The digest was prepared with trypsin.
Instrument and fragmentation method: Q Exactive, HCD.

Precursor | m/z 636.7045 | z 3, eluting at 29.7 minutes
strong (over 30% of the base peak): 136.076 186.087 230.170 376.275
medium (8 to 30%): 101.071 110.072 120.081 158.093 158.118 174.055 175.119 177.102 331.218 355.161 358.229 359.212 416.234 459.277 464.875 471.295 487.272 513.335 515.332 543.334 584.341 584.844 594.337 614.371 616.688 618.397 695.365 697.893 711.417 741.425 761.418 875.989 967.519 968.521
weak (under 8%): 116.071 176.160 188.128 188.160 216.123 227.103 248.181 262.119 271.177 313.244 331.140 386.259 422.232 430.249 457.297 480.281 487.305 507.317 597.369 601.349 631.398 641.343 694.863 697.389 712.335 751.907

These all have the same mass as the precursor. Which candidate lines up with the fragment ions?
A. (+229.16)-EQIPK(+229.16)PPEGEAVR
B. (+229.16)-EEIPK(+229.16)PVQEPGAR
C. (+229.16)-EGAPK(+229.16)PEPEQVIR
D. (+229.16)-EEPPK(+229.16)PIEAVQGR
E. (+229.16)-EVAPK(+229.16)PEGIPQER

C, that is, (+229.16)-EGAPK(+229.16)PEPEQVIR.

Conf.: almost certain
Identified fragments:
imm. Q	101.071
y(1)-NH3	158.093
y(1)	175.119
tag ion	230.170
y(2)-NH3	271.177
a(1)	331.218
internal-PEQ	355.161
b(1)	359.212
b(2)	416.234
a(3)	459.277
b(5)²⁺	471.295
b(3)	487.272
y(4)	515.332
b(7)²⁺	584.341
b(7)²⁺ 13C	584.844
b(9)²⁺	697.389
b(9)²⁺ 13C	697.893
y(10)²⁺	711.417
y(6)	741.425
b(10)²⁺	761.418
y(8)	967.519
y(8) 13C	968.521